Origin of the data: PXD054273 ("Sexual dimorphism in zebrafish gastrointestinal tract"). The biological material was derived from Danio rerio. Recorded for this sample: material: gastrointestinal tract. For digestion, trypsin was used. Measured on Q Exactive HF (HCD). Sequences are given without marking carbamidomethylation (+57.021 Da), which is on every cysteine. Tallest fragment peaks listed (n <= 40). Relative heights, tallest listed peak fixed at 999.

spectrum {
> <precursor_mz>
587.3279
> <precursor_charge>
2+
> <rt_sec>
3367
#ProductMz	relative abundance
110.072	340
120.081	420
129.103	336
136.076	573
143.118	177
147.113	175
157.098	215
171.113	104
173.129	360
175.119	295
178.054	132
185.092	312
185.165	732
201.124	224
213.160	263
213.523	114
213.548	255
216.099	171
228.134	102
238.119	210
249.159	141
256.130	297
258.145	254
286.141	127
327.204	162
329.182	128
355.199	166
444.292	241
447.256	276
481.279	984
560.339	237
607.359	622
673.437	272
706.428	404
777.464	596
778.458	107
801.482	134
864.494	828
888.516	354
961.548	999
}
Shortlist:
- DGLSQLITQAK (prob. 99%)
Mods: none
Molecular formula: C50H88N14O18
Bond coverage: 5 of 10
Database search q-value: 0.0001
Source protein: E3 ubiquitin-protein ligase listerin isoform X1 (ltn1, A0AC58GM57)
Precursor neutral mass: 1172.641 Da
Residues the ladder does not order: D1-L3, Q5-L6, T8-A10
Assigned peaks:
* 129.103 = y1-18
* 147.113 = y1
* 201.124 = y2-17
* 258.145 = a3
* 286.141 = b3
* 329.182 = y3-17
* 447.256 = y4
* 560.339 = y5
* 801.482 = y7
* 888.516 = y8